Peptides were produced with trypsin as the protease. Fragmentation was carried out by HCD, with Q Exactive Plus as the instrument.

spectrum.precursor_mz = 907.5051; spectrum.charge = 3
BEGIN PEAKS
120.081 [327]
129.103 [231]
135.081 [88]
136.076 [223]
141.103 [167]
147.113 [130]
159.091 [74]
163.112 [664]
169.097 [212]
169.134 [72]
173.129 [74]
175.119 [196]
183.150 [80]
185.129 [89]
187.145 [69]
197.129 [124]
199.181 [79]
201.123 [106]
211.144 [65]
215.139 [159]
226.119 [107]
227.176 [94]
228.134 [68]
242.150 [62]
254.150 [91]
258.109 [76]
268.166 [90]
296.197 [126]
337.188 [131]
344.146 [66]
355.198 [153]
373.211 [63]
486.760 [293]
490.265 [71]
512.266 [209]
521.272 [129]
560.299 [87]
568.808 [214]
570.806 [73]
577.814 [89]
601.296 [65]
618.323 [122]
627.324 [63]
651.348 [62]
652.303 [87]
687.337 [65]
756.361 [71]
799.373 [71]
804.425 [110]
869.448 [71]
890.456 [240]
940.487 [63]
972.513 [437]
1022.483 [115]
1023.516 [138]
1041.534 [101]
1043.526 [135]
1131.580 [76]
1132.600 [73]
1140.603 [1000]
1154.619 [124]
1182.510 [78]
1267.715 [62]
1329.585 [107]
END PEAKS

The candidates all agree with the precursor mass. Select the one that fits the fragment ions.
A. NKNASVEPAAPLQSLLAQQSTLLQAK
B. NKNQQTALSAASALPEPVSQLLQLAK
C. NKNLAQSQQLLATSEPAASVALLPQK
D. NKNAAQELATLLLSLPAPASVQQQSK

D fits best. b and y ions matched to peaks: 1 for A, 1 for B, 1 for C and 17 for D.

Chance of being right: 0.99
Fragment assignments: 129.103: y1-H2O, 141.103: internal-PA-CO, 147.113: y1, 169.097: internal-PA, 173.129: internal-LS-CO, 183.150: internal-LP-CO, 185.129: internal-LA, 187.145: internal-TL-CO, 197.129: internal-TL-H2O, 199.181: internal-LL-CO, 201.123: internal-LS, 211.144: internal-LP, 215.139: internal-TL, 226.119: b2-NH3, 227.176: internal-LL, 228.134: internal-VQ, 258.109: internal-QE, 337.188: internal-PAPA, 355.198: internal-PASV, 486.760: y9++, 490.265: y4, 512.266: b10-H2O++, 521.272: b10++, 568.808: b11-H2O++, 570.806: y11++, 577.814: b11++, 601.296: y5-NH3, 618.323: y5, 627.324: b6, 756.361: b7, 804.425: y7, 869.448: b8, 940.487: b9, 972.513: y9, 1023.516: b10-H2O, 1041.534: b10, 1140.603: y11, 1154.619: b11, 1267.715: b12